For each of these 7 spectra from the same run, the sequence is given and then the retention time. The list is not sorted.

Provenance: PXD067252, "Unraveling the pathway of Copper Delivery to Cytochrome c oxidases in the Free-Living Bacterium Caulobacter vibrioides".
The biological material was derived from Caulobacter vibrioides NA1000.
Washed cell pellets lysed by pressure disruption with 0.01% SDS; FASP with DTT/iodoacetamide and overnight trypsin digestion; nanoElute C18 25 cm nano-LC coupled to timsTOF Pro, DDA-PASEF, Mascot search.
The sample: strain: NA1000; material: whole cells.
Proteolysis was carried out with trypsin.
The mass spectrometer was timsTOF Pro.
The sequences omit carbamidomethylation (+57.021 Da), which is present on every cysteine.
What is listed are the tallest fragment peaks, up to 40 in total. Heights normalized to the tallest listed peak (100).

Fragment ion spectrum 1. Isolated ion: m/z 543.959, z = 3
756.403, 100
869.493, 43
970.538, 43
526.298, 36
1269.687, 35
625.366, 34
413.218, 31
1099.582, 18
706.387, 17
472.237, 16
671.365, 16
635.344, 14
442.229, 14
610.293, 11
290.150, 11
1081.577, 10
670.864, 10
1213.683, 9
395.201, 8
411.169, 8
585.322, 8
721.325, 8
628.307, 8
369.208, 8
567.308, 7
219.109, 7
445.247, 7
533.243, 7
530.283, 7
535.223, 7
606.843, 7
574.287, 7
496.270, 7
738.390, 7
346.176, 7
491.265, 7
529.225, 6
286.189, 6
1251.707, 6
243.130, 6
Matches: {"AFAAGLETLMVIEHK": "99%"}
Fragment annotation: 756.403 [y6], 869.493 [y7], 970.538 [y8], 526.298 [y4], 1269.687 [y11], 625.366 [y5], 413.218 [y3], 1099.582 [y9], 706.387 [y13^2], 671.365 [y12^2 M+1], 635.344 [y11^2], 290.150 [b3], 1081.577 [y9-H2O], 670.864 [y12^2], 395.201 [y3-H2O], 219.109 [b2], 445.247 [internal-TLMV], 606.843 [y10^2], 738.390 [y6-H2O], 346.176 [internal-TLM]
tR = 41.9 min

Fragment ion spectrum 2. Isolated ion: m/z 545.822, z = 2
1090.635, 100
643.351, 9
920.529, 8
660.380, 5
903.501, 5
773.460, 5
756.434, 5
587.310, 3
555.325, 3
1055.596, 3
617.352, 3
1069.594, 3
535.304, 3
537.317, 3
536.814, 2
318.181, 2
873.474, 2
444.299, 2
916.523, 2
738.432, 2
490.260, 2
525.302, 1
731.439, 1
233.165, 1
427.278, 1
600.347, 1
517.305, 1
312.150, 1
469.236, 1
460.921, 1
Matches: {"GIFLSELRR": "99%"}
Fragment annotation: 1090.635 [precursor], 643.351 [y5-NH3], 920.529 [y7], 660.380 [y5], 903.501 [y7-NH3], 773.460 [y6], 756.434 [y6-NH3], 537.317 [precursor-H2O^2 M+1], 536.814 [precursor-H2O^2], 318.181 [b3], 444.299 [y3], 916.523 [b8], 427.278 [y3-NH3], 517.305 [y8^2]
tR = 33.7 min

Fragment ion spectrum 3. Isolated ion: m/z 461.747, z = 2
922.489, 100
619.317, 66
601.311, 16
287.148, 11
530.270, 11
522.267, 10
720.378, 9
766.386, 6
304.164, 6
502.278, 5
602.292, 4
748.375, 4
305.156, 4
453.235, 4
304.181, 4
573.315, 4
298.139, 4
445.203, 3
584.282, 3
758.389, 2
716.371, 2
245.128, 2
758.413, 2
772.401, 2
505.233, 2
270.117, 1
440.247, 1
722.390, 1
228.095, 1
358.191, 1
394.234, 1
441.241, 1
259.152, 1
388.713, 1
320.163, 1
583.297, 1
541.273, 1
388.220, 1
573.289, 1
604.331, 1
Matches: {"FRPEAFR": "99%"}
Fragment annotation: 922.489 [precursor], 619.317 [y5], 601.311 [b5], 287.148 [b2-NH3], 530.270 [b4], 522.267 [y4], 502.278 [a4], 602.292 [y5-NH3], 748.375 [b6], 305.156 [y2-NH3], 453.235 [precursor-NH3^2], 304.181 [b2], 573.315 [a5], 298.139 [internal-PEA], 584.282 [b5-NH3], 758.389 [y6-NH3], 505.233 [y4-NH3], 583.297 [b5-H2O], 388.220 [y6^2]
tR = 22.2 min

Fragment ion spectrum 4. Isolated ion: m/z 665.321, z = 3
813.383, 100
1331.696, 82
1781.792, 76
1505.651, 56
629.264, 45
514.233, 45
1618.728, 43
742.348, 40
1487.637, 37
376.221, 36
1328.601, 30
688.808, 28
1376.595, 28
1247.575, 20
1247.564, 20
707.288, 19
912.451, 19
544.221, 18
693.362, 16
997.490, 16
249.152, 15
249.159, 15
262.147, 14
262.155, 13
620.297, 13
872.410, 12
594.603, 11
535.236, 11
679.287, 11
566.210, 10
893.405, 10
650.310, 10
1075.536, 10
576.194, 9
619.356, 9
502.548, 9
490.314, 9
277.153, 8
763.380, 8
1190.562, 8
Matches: {"VIYLEEGDYVALDHDSR": "99%"}
Fragment annotation: 813.383 [y7], 1781.792 [y15], 1505.651 [y13], 629.264 [y5], 514.233 [y4], 1618.728 [y14], 742.348 [y6], 1487.637 [y13-H2O], 376.221 [b3], 688.808 [y12^2], 1376.595 [y12], 1247.564 [y11], 912.451 [y8], 249.159 [internal-IY-CO], 262.155 [y2], 594.603 [y15^3], 535.236 [internal-YLEE], 277.153 [internal-IY], 1190.562 [y10]
tR = 36.1 min

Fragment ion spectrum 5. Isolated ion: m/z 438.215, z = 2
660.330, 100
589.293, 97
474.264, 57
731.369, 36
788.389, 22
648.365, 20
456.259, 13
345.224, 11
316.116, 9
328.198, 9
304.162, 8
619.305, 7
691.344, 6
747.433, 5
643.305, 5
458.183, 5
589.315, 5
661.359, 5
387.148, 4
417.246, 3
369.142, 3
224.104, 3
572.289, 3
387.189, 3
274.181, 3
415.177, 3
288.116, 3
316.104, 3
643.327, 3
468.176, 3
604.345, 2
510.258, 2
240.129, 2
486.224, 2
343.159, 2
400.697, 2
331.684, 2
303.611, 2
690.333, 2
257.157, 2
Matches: {"SGAADEAVR": "99%"}
Fragment annotation: 660.330 [y6], 589.293 [y5], 474.264 [y4], 731.369 [y7], 788.389 [y8], 456.259 [y4-H2O], 345.224 [y3], 316.116 [internal-ADE], 328.198 [y3-NH3], 643.305 [y6-NH3], 387.148 [internal-AADE]
tR = 12.8 min

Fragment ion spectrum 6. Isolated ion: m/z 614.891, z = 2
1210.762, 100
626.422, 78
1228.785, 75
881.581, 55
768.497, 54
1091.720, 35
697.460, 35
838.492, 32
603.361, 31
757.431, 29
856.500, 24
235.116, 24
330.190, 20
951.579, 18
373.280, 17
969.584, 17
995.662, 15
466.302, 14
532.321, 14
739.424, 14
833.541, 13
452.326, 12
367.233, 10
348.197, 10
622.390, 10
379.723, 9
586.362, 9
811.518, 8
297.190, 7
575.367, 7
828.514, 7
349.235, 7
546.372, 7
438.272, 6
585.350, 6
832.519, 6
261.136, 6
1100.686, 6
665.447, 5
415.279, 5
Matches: {"HPILAAPGVLLK": "99%"}
Fragment annotation: 626.422 [y6], 881.581 [y9], 768.497 [y8], 1091.720 [y11], 697.460 [y7], 838.492 [b9-H2O], 603.361 [b6], 757.431 [b8], 856.500 [b9], 235.116 [b2], 330.190 [b3-H2O], 951.579 [b10-H2O], 373.280 [y3], 969.584 [b10], 466.302 [internal-PILAA], 532.321 [b5], 739.424 [b8-H2O], 367.233 [internal-PGVL], 348.197 [b3], 575.367 [a6], 828.514 [a9], 349.235 [y7^2], 546.372 [y11^2], 585.350 [b6-H2O]
tR = 36.4 min

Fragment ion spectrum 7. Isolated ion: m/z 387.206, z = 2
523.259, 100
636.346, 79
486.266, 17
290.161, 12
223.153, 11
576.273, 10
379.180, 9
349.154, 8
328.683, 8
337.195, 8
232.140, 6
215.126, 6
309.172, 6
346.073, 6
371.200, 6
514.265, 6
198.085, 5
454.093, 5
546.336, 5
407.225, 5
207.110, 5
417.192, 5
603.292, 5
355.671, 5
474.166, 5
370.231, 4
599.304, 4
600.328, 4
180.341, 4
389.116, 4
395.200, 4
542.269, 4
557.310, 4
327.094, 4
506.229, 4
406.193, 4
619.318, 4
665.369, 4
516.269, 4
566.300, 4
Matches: {"HLGAYGR": "99%"}
Fragment annotation: 523.259 [y5], 636.346 [y6], 290.161 [b3-H2O], 223.153 [a2], 232.140 [y2], 599.304 [b6], 395.200 [y3], 542.269 [b5], 506.229 [y5-NH3], 619.318 [y6-NH3]
tR = 13.6 min